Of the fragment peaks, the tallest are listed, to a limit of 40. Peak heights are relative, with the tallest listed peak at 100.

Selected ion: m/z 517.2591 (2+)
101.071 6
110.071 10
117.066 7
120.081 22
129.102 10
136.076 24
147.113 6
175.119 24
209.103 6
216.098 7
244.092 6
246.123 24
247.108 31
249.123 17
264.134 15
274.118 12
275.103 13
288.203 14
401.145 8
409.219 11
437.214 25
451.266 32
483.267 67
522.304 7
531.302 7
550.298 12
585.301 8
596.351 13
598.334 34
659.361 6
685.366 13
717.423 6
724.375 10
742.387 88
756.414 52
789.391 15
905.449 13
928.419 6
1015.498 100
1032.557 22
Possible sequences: {"QYGSFYLR": "confident, 99%"}
Mods: none; Molecular formula: C49H68N12O13; Calculated monoisotopic mass: 1032.5029 Da; Mass error: +0.7 ppm; Backbone bonds with an ion: 7 of 7; Observed mass: 1032.504 Da
Ion assignments: [(175.119, "y1"), (288.203, "y2"), (451.266, "y3"), (598.334, "y4"), (685.366, "y5"), (742.387, "y6"), (905.449, "y7"), (724.375, "y6-18"), (274.118, "b2-18"), (275.103, "b2-17"), (101.071, "a1"), (264.134, "a2"), (120.081, "imm F"), (136.076, "imm Y")]

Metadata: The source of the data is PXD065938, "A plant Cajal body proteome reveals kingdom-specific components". organism=Nicotiana benthamiana. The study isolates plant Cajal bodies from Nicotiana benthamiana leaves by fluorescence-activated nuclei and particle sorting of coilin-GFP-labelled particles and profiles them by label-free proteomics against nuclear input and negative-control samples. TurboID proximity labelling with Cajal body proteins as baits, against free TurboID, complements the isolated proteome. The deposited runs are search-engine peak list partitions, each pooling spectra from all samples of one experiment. Sample conditions: material: leaf nuclear fractions and isolated Cajal bodies; extract: fluorescence-activated sorted nuclei and particles, crosslink reversed; method: label-free, Orbitrap Exploris 480, top20 HCD; pooled peak list. Digestion protease: trypsin. Multiply charged fragments may be listed at their singly charged m/z, since the data were charge-deconvoluted.